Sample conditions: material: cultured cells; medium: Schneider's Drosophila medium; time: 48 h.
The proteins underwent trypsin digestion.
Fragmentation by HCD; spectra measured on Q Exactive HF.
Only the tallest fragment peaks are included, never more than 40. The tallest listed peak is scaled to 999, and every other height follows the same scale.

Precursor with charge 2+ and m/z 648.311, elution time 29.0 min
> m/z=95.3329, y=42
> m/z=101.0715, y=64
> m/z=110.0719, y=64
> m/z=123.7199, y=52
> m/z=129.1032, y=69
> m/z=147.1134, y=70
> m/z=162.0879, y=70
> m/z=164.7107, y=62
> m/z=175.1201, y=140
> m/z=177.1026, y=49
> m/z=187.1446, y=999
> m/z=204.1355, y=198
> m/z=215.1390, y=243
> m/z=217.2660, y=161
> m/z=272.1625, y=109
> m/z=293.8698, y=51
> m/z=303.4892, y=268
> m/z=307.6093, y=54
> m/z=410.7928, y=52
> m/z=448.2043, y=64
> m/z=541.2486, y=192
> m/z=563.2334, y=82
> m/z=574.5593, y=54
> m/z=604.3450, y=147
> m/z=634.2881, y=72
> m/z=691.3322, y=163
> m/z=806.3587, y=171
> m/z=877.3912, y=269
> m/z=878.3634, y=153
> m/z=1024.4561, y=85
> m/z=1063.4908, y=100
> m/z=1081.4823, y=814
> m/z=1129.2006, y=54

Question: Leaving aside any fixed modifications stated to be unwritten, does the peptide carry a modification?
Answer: Negative.

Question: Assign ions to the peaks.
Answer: 147.11 = y1 +K, 204.14 = y2 +G, 448.20 = y4 +ED, 563.23 = y5 +D, 691.33 = y6 +K, 806.36 = y7 +D, 877.39 = y8 +A, 1024.46 = y9 +F, 1081.48 = y10 +G, 541.25 = y10(2+), 215.14 = b2 +TI, 272.16 = b3 +G, 129.10 = y1-H2O, 187.14 = a2

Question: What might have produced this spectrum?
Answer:
  TIGFADKDEDGK [99%]